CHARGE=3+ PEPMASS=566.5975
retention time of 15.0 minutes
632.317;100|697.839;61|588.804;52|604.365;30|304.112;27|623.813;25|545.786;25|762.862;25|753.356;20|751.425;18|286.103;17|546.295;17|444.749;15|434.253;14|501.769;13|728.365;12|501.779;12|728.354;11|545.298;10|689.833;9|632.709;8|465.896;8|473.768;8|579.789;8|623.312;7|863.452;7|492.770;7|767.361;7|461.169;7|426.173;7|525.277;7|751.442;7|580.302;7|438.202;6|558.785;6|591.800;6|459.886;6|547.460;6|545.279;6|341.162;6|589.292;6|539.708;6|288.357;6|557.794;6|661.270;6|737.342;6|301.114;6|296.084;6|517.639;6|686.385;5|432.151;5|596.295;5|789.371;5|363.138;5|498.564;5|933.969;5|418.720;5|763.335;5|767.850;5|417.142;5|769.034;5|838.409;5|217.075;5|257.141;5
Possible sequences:
1. SSEMSSSGGHFGLKMR - near certain, 99%
Molecular formula: C69H112N22O24S2
Theoretical neutral mass: 1696.7661 Da
Intensity explained: 54%
Backbone bonds with an ion: 9 of 15
Protein: Seminal vesicle secretory protein 5 (Svs5, P30933)
Position in protein: 86-101
Species: Mus musculus
Residues whose order the peaks leave open: S1-E3, G12-L13, K14-R16
Fragment assignments: 632.32: y12^2+ | 697.84: y13^2+ | 588.80: y11^2+ | 604.37: y5 | 304.11: b3 | 623.81: y12-NH3^2+ | 753.36: y14-H2O^2+ | 751.43: y6 | 286.10: b3-H2O | 444.75: y7^2+ | 434.25: y3 | 501.77: y9^2+ | 579.79: y11-H2O^2+ | 623.31: y12-H2O^2+ | 545.28: y10^2+ | 417.14: b4-H2O

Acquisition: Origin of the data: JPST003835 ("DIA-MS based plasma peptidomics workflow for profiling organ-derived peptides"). Biological source: Mus musculus. Sample details: material: muscle; extract: endogenous peptide extract. These peptides were analyzed without prior protease digestion. Instrument for these spectra: timsTOF HT.